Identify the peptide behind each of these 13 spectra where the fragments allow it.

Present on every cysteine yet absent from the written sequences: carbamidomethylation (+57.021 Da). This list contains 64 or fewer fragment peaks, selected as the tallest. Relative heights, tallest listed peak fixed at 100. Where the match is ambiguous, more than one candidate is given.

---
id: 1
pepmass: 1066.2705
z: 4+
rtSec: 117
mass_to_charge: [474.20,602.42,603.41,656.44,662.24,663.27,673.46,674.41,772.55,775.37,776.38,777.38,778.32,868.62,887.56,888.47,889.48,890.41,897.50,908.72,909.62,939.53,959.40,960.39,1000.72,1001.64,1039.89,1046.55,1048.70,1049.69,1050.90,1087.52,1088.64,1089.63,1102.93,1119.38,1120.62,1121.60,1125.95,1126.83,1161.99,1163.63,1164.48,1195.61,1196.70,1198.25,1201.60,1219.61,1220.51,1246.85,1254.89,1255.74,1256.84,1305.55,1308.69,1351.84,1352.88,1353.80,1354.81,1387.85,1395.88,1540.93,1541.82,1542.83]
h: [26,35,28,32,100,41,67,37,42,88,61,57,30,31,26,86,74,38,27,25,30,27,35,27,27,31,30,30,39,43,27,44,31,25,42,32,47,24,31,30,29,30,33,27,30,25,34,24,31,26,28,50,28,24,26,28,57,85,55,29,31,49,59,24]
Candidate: CGDAQ[Ammonia-loss]M[Oxidation]LLAEEQTQLAHLNNTAVTIPAATLSDLVAQQAQK
Conf.: very weak, 30%
Peak labels: b(6)+ 662.24, b(7)+ 775.37, b(8)+ 888.47, y(6)+ 673.46, y(15)+ M+1 1541.82, y(15)+ 1540.93, y(10)+ 1087.52, y(7)+ 772.55, b(6)+ M+1 663.27, y(6)+ M+1 674.41, b(9)+ 959.40, y(5)+ 602.42, b(20)++ 1119.38, y(32)+++ 1125.95, y(10)+ M+1 1088.64, y(33)+++ 1163.63, b(23)++ 1254.89, y(9)+ 1000.72, b(9)+ M+1 960.39, b(24)++ 1305.55

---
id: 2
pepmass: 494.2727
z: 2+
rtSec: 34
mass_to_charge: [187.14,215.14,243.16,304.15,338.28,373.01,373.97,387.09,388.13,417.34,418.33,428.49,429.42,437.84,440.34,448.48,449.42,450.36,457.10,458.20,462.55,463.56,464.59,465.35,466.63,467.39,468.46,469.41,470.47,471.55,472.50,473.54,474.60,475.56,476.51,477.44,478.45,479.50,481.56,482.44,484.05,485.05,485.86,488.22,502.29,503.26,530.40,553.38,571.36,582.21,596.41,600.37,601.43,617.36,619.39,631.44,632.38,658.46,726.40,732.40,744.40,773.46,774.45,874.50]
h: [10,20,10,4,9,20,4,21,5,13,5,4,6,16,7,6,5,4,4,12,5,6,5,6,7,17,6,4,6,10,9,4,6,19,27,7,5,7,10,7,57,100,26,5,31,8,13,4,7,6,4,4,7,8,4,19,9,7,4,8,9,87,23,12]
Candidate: ITN[Deamidated]GAIIER
Conf.: very strong, 99%
Share of listed intensity explained: 45% | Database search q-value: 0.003
Peak labels: precursor-H2O++ 485.05, y(7)+ 773.46, y(7)+ M+1 774.45, b(4)+ or y(7)++ 387.09, b(2)+ 215.14, y(8)++ 437.84, y(4)+ 530.40, y(3)+ 417.34, b(5)+ 458.20, y(8)+ 874.50, a(2)+ 187.14, y(5)+ 601.43, y(6)+ 658.46, b(5)-H2O+ 440.34, b(6)+ 571.36, y(3)+ M+1 418.33, y(2)+ 304.15, b(6)-H2O+ 553.38

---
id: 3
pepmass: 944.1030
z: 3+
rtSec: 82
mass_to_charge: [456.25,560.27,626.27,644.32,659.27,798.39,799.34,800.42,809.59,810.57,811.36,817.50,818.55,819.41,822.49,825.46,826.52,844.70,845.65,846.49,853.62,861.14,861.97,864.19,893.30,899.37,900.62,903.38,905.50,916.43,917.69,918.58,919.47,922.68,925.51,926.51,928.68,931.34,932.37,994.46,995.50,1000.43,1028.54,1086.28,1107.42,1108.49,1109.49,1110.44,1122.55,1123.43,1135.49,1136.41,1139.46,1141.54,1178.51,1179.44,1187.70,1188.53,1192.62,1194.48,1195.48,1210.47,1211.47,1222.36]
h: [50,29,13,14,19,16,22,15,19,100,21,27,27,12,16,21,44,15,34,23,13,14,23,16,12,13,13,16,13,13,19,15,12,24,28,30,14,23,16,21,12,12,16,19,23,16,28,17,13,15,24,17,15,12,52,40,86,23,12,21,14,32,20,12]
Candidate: GSLVVPEEYACQVYVCDESGMPALR via the M+1 peak
Conf.: very weak, 35%
Peak labels: y(20)++ or b(21)++ 1187.70, b(21)-H2O++ or y(20)-H2O++ 1178.51, y(4)+ or b(5)+ 456.25, y(10)+ 1135.49, y(10)+ M+1 1136.41, b(14)++ 798.39, y(6)+ 644.32, y(16)++ 928.68

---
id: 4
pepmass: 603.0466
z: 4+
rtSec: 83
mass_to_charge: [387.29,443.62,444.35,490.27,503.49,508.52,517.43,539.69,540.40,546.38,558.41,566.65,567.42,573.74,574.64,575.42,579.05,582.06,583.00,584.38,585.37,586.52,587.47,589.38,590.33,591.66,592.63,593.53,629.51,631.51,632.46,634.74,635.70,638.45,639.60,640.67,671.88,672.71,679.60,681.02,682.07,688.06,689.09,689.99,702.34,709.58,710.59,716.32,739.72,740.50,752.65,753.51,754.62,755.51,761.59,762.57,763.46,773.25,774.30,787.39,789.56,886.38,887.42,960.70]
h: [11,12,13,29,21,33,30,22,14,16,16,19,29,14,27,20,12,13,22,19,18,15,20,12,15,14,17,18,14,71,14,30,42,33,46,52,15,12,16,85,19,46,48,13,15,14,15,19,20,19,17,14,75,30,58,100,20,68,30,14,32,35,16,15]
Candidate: DM[Oxidation]GGLPDALFVIDADH[Oxidation]EHIAIK
Conf.: very weak, 35%
Next best: DM[Oxidation]GGLPDALFVIDADHEH[Oxidation]IAIK (very weak, 30%)
Peak labels, assuming the first: y(13)++ 762.57, b(13)++ 681.02, b(8)+ 773.25, y(17)+++ 640.67, y(12)++ 689.09, y(11)++ 639.60, b(9)+ 886.38, b(8)+ M+1 774.30, b(5)+ 490.27, b(9)+ M+1 887.42, y(17)++ 960.70, b(7)+ 702.34, y(6)+ or y(20)-H2O+++ 710.59, y(4)+ 444.35

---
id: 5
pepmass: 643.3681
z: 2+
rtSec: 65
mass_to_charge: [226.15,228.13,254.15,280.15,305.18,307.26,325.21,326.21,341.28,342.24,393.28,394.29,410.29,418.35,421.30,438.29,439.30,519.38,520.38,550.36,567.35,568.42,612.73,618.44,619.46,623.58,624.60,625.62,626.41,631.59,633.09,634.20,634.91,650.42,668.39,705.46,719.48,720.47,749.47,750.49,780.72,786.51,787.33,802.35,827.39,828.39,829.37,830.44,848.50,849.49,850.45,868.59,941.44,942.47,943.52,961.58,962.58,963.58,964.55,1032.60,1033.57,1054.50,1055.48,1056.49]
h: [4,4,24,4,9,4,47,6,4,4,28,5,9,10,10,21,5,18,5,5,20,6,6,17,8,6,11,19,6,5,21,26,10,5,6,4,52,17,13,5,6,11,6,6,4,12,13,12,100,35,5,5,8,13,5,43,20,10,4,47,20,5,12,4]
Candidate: [Delta:H(2)C(2)]-INALETVTIASK
Conf.: moderate, 70%
Peak labels: y(8)+ 848.50, y(7)+ 719.48, b(3)+ 325.21, y(10)+ 1032.60, y(9)+ 961.58, y(8)+ M+1 849.49, precursor-H2O++ 634.20, b(2)+ 254.15, b(4)+ 438.29, y(9)+ M+1 962.58, y(10)+ M+1 1033.57, b(5)+ 567.35, y(5)+ 519.38, y(7)+ M+1 720.47, y(6)+ 618.44, b(7)-H2O+ 749.47, b(4)-NH3+ 421.30, y(4)+ 418.35, y(3)+ 305.18, a(4)+ 410.29, y(6)+ M+1 619.46, b(5)+ M+1 568.42, b(6)+ 668.39, b(5)-NH3+ 550.36, b(8)+ 868.59, b(4)+ M+1 439.30, b(6)-H2O+ 650.42, y(5)+ M+1 520.38, a(2)+ 226.15, b(3)-H2O+ 307.26

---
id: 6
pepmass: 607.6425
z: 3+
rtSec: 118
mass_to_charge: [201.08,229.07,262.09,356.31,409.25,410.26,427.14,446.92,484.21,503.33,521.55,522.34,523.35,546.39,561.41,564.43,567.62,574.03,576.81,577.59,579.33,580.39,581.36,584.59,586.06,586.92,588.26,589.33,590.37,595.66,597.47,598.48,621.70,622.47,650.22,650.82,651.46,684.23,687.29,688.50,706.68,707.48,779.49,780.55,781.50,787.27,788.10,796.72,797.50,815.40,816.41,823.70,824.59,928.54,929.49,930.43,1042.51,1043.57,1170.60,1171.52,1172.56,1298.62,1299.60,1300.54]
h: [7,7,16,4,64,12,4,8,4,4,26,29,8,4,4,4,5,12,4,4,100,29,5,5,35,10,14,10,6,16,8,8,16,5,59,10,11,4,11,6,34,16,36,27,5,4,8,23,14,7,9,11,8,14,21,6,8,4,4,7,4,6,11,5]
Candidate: DLSEELQ[Deamidated]ILEAGLFSR
Conf.: strong, 95%
Share of listed intensity explained: 67% | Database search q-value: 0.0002
Peak labels: y(5)+ 579.33, y(3)+ 409.25, y(6)+ or b(12)++ 650.22, y(7)+ 779.49, b(10)++ 586.06, b(13)++ 706.68, y(4)+ 522.34, y(5)+ M+1 580.39, y(14)++ 796.72, b(8)+ 929.49, y(2)+ 262.09, b(11)++ 621.70, y(3)+ M+1 410.26, b(6)+ 687.29, b(12)+ 1299.60, b(15)++ 823.70, b(7)+ 816.41, y(14)-H2O++ 788.10, y(4)+ M+1 523.35, y(8)++ 446.92, b(9)+ 1042.51, b(2)+ 229.07, a(2)+ 201.08, b(10)+ 1171.52, b(8)+ M+1 930.43, b(12)+ M+1 1300.54, b(4)-H2O+ 427.14, y(9)++ 503.33, b(9)+ M+1 1043.57, b(10)+ M+1 1172.56

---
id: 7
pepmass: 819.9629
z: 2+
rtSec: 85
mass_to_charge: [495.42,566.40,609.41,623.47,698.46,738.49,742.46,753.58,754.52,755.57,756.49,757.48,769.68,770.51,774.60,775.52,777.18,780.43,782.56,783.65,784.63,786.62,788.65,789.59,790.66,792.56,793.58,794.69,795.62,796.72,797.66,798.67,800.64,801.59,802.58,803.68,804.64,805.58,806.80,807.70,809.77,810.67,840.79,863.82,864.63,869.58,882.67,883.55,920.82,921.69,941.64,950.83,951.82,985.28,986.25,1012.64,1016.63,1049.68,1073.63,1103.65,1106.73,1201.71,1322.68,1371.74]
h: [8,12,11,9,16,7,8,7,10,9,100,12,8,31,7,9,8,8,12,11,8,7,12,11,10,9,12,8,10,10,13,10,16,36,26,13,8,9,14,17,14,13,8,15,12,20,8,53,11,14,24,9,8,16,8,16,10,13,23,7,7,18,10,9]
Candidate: [Delta:H(2)C(2)]-IQGIGAGFIPGNLDLK
Conf.: weak, 40%
Peak labels: y(7)+ 756.49, b(9)+ 883.55, b(8)+ 770.51, y(10)+ 1073.63, y(8)+ 869.58, y(12)+ 1201.71, y(7)+ M+1 757.48, b(6)+ 566.40, y(9)+ 1016.63, y(14)+ 1371.74, b(7)+ 623.47, b(5)+ 495.42, y(7)-H2O+ 738.49, b(8)-NH3+ 753.58

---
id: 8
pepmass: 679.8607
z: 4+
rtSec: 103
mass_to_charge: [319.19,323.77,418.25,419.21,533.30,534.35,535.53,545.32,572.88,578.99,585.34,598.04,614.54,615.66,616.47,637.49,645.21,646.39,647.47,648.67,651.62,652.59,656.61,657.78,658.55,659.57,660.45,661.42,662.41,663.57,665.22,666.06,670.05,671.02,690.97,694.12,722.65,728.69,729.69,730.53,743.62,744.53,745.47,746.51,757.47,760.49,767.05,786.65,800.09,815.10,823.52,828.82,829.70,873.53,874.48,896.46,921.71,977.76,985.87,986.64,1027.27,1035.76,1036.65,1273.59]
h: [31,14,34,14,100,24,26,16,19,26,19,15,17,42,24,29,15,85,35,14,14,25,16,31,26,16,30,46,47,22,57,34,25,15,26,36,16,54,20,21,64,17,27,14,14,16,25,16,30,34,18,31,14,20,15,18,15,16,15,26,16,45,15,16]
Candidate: LTGFLNNITLGELVNNQEVLDVSGR via the M+1 peak
Conf.: very strong, 98%
Share of listed intensity explained: 40% | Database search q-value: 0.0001
Peak labels: y(5)+ 533.30, y(6)+ or b(6)+ 646.39, b(14)++ 743.62, y(12)++ 665.22, y(19)++ or b(19)++ 1035.76, b(13)++ 694.12, y(15)++ 815.10, y(4)+ 418.25, y(3)+ 319.19, b(12)++ 637.49, y(7)+ 745.47, y(5)+ M+1 534.35, b(8)+ 873.53, y(14)++ 786.65, b(12)+ 1273.59, b(7)+ 760.49, b(17)++ 921.71, y(8)+ 874.48, y(6)++ or b(6)++ 323.77, y(7)+ M+1 746.51

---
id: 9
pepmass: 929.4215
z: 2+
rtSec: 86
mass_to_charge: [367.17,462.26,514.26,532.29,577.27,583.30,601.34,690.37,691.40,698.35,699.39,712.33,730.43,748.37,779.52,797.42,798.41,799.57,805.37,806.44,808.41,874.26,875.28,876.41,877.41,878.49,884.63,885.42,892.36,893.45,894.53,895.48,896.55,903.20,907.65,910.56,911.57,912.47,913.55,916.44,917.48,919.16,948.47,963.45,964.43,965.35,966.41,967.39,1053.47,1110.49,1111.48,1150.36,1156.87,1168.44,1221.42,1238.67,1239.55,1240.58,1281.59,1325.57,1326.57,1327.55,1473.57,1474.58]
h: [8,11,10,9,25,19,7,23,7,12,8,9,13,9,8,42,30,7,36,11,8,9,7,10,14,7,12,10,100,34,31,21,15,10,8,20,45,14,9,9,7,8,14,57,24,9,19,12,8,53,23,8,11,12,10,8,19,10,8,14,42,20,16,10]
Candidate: ELAAFSQ[Deamidated]FASDLDDATR
Conf.: very strong, 99%
Share of listed intensity explained: 60% | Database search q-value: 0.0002
Peak labels: y(8)+ 892.36, y(9)+ 963.45, y(10)+ 1110.49, y(12)+ 1326.57, y(7)+ 805.37, y(8)+ M+1 893.45, y(5)+ 577.27, y(9)+ M+1 964.43, y(10)+ M+1 1111.48, y(6)+ 690.37, y(12)+ M+1 1327.55, b(9)+ 966.41, y(11)+ 1239.55, y(13)+ 1473.57, b(8)-H2O+ 877.41, b(9)-H2O+ 948.47, b(7)-H2O+ 730.43, b(9)+ M+1 967.39, b(11)+ 1168.44, y(4)+ 462.26, y(7)+ M+1 806.44, y(13)+ M+1 1474.58, y(11)+ M+1 1240.58, b(5)-H2O+ 514.26, b(7)+ 748.37, b(5)+ 532.29, b(12)+ 1281.59, b(10)+ 1053.47, y(15)++ 808.41, b(4)-H2O+ 367.17, y(6)+ M+1 691.40, b(6)-H2O+ 601.34

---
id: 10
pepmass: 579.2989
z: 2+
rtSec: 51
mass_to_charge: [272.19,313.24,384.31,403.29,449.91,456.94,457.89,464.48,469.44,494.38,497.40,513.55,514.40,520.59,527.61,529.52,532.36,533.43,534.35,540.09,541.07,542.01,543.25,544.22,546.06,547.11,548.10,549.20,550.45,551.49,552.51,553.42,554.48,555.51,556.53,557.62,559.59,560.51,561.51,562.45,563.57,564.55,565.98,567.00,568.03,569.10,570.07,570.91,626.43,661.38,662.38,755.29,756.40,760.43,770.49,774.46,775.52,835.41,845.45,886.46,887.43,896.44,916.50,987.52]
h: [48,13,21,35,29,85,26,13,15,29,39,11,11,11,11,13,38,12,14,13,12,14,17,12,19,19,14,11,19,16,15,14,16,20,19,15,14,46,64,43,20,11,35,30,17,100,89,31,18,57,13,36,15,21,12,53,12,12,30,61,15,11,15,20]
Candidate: AVAAALEQ[Deamidated]MPR
Conf.: very strong, 99%
Share of listed intensity explained: 32% | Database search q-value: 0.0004
Peak labels: b(9)+ 886.46, y(5)+ 661.38, y(6)+ 774.46, y(2)+ 272.19, b(6)+ 497.40, y(4)+ 532.36, y(3)+ 403.29, y(7)+ 845.45, y(9)++ 494.38, b(5)+ 384.31, y(9)+ 987.52, b(7)+ 626.43, y(8)+ 916.50, b(9)+ M+1 887.43, b(4)+ 313.24, y(5)+ M+1 662.38, y(6)+ M+1 775.52, y(4)+ M+1 533.43

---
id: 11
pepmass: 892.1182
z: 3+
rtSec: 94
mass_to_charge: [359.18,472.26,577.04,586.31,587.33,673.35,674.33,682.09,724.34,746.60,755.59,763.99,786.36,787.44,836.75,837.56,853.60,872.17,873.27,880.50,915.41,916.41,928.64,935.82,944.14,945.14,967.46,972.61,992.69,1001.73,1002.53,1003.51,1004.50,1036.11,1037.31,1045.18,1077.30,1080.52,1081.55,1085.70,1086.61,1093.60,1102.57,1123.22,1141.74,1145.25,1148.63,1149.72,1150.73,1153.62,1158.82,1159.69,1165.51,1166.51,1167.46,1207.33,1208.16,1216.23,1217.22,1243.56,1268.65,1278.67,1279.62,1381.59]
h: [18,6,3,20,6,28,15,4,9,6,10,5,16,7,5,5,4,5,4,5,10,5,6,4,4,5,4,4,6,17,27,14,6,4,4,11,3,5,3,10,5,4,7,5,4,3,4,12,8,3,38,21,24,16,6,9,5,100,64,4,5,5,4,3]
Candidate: STLKPEGQQALDQLYSQ[Deamidated]LSNLDPK
Conf.: strong, 95%
Share of listed intensity explained: 65%
Peak labels: b(22)++ 1216.23, b(21)++ 1158.82, y(6)+ 673.35, y(9)+ 1002.53, y(10)+ 1165.51, y(5)+ 586.31, y(3)+ 359.18, b(18)++ 1001.73, y(7)+ 786.36, y(10)+ M+1 1166.51, y(6)+ M+1 674.33, y(9)+ M+1 1003.51, b(21)-H2O++ 1149.72, b(19)++ 1045.18, b(14)++ 755.59, y(8)+ 915.41, b(22)-H2O++ 1207.33, y(7)+ M+1 787.44, y(5)+ M+1 587.33, y(4)+ 472.26, b(17)++ 945.14, y(11)+ 1278.67, y(8)+ M+1 916.41, y(20)++ 1123.22, b(12)+ 1268.65, b(16)++ 880.50, y(22)++ 1243.56, y(10)-NH3+ 1148.63, y(15)++ 853.60, y(11)+ M+1 1279.62, b(11)+ 1153.62

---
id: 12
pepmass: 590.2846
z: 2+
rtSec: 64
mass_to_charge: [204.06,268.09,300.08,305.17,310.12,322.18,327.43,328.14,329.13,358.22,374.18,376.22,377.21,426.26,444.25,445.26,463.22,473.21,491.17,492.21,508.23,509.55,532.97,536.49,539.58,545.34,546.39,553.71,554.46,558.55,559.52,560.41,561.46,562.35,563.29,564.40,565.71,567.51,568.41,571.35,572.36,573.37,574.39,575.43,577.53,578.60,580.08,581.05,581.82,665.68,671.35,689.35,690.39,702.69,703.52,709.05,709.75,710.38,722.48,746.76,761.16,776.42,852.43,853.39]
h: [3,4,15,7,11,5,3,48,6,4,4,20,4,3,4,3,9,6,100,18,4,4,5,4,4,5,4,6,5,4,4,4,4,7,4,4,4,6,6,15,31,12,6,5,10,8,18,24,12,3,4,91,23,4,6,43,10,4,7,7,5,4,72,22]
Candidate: [Delta:H(2)C(2)]-DWYVVDATGK
Conf.: moderate, 80%
Peak labels: b(3)+ or y(5)+ 491.17, y(7)+ 689.35, y(8)+ 852.43, b(2)+ 328.14, precursor-H2O++ 581.05, y(7)+ M+1 690.39, y(8)+ M+1 853.39, y(4)+ 376.22, a(2)+ 300.08, b(2)-H2O+ 310.12, a(3)+ 463.22, y(3)+ 305.17, y(4)-H2O+ 358.22, y(4)+ M+1 377.21, y(2)+ 204.06

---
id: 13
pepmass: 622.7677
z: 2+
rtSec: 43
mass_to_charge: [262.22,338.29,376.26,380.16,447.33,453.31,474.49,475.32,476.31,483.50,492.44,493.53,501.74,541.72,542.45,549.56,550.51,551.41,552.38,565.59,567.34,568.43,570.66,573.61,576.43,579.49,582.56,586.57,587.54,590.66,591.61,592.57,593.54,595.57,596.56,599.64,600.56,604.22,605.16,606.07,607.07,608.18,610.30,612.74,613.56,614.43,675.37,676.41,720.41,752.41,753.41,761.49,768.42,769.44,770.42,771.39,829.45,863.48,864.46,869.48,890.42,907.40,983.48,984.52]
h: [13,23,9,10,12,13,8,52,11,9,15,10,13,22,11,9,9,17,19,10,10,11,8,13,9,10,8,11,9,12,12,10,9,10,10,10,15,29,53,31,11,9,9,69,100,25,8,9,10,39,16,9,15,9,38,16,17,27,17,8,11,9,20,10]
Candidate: NM[Oxidation]NVW[Dioxidation]VDYR
Conf.: strong, 90%
Share of listed intensity explained: 34% | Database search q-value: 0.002
Peak labels: precursor-H2O++ 613.56, b(4)+ 475.32, y(5)+ 770.42, y(2)+ 338.29, y(7)+ 983.48, y(4)+ 552.38, y(5)+ M+1 771.39, y(7)++ 492.44, y(3)+ 453.31, b(2)+ 262.22, b(4)+ M+1 476.31, b(7)-NH3+ 890.42, y(7)+ M+1 984.52, b(3)+ 376.26, b(7)+ 907.40, y(6)+ 869.48, b(5)-H2O+ 675.37

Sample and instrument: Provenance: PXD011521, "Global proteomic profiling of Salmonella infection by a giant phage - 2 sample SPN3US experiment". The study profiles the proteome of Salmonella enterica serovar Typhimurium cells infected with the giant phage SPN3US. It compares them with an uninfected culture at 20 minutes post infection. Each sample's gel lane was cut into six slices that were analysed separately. Proteins were cut into peptides with trypsin. These spectra were measured on LTQ Orbitrap Velos. Low-resolution MS/MS; allow 0.5 m/z on fragment masses.